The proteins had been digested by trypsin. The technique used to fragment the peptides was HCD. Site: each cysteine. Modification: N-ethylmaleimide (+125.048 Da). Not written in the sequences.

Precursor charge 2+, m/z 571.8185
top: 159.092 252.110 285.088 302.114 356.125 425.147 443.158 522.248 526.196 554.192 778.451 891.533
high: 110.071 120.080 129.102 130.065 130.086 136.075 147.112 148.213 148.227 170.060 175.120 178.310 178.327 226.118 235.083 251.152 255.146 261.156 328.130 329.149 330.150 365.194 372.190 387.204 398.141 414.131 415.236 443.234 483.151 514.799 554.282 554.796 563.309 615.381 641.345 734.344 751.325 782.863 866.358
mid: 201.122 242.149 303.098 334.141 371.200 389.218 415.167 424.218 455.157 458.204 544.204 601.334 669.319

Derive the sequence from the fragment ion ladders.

The precursor has m/z 571.8185 and charge 2+, which gives a neutral mass of 1141.622 Da.

y series, reading in from the C-terminus, initial value water plus a proton (19.018):
y1 147.112: +128.094 = K
y2 261.156: +114.044 = N
y3 389.218: +128.062 = Q
y5 615.381: +226.163 = a gap consistent with L/I + L/I
y6 778.451: +163.070 = Y
y7 891.533: +113.082 = L/I
Gap from the last y ion to MH+: 251.10 = a gap that could be H + N

With a proton (1.007) as the starting point, the b ladder from the N-terminus reads:
b2 252.110: +251.103 = a gap that could be H + N
b3 365.194: +113.084 = L/I
b5 641.345: +276.151 = a gap that could be L/I + Y

From b 641.345, y 615.381 and the neutral mass: 113.09 = L/I
From b 641.345, y 389.218 and the neutral mass: 113.07 = L/I

Result: [gap 251.103]LYLLQNK, incomplete where a mass is shown. L = Leu or Ile.

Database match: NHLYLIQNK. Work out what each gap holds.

Gap 251.103 -> NH (251.102)
Total: 1141.624 Da calculated, 1141.622 Da from the precursor.

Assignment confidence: 0.99
Matched peaks:
y1+: 147.11
y2+: 261.16
y3+: 389.22
y5+: 615.38
y6+: 778.45
y7+: 891.53
y8++: 514.80
b2+: 252.11
b3+: 365.19
b5+: 641.35
y1-H2O+: 129.10
y1-NH3+: 130.09
y3-NH3+: 372.19
b2-NH3+: 235.08
p-NH3++: 563.31
immonium H: 110.07
immonium Y: 136.08